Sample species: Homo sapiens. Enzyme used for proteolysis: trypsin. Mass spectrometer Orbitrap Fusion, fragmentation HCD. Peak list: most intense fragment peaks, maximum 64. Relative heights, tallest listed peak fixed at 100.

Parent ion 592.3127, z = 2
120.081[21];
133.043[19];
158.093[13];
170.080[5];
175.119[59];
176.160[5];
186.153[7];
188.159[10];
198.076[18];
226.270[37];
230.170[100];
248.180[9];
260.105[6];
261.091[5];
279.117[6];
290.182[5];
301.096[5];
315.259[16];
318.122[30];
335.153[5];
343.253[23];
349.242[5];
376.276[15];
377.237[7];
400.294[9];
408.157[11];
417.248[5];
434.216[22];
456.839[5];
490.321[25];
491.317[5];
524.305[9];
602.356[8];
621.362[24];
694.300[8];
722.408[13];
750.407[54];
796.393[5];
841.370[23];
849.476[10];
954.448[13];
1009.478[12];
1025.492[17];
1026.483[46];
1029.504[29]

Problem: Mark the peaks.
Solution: 175.119 -> y1 | 335.153 -> y2 | 434.216 -> y3 | 694.300 -> y5 | 841.370 -> y6 | 343.253 -> b1 | 490.321 -> b2 | 621.362 -> b3 | 750.407 -> b4 | 849.476 -> b5 | 158.093 -> y1-NH3 | 318.122 -> y2-NH3 | 315.259 -> a1 | 722.408 -> a4 | 260.105 -> int VC[+57.0215] | 261.091 -> int ME | 279.117 -> int FM | 408.157 -> int FME | 120.081 -> immonium F | 133.043 -> immonium C(cam) | 230.170 -> cleaved tag

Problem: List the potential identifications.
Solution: [+229.1629]-LFMEVC[+57.0215]R
Chance of being right: 99%

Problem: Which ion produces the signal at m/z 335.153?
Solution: m/z 335.153 is identified as y2, representing the last 2 residues (CR), charge 1+.

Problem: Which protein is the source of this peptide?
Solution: Phospholipid-transporting ATPase IF (ATP11B, Q9Y2G3), residues 779 to 785.

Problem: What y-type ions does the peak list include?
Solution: y1, y2, y3, y5 and y6.

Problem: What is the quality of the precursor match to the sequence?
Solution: m/z (calc) = 592.3119; error = +1.4 ppm.